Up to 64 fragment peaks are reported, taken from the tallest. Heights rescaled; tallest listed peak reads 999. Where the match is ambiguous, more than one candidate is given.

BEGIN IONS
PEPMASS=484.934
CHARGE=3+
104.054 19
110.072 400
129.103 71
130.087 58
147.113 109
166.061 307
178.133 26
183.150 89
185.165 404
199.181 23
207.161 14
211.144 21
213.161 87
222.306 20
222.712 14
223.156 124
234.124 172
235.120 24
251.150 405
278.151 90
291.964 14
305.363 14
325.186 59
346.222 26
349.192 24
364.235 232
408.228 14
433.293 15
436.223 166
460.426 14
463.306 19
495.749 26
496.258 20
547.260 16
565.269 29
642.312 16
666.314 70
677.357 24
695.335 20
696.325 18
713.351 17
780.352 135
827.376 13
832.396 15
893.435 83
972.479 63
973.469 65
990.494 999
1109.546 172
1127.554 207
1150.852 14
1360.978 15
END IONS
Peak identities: {"imm(M)": 104.054, "imm(H)": 110.072, "y1-H2O": 129.103, "y1-NH3": 130.087, "y1": 147.113, "internal PL-CO": 183.150, "a2": 185.165, "internal PL": 211.144, "b2": 213.161, "internal IH-CO": 223.156, "internal HP": 235.120, "internal IH": 251.150, "y2": 278.151, "internal PLN": 325.186, "y3": 349.192, "internal IIH": 364.235, "y4": 436.223, "b4": 463.306, "y9++": 495.749, "y5-H2O": 547.260, "y5": 565.269, "internal PLNTES": 642.312, "y6": 666.314, "y12++": 677.357, "y7": 780.352, "y8": 893.435, "y9-H2O": 972.479, "y9-NH3": 973.469, "y9": 990.494, "y10-H2O": 1109.546, "y10": 1127.554}
First choice: VIIHPLNTESAMK (very high, 99%)
Modified residues: none; Chemical formula: C64H109N17O19S; Cleavages seen: 12 of 12; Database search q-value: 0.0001; Organism: Verticillium dahliae; Measured neutral mass: 1451.780 Da; Residues whose order the peaks leave open: none

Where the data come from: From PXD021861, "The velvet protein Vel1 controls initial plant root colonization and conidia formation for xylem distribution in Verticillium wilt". The sample analysed here came from Verticillium dahliae JR2. Recorded for this sample: strain: JR2; material: mycelium; medium: potato dextrose medium; time: 72 h growth; extract: GFP-Trap affinity pull-down. Digestion enzyme: trypsin. Measured on Q Exactive HF. Where isotope peaks gave a fragment's charge, it was converted to its singly charged m/z.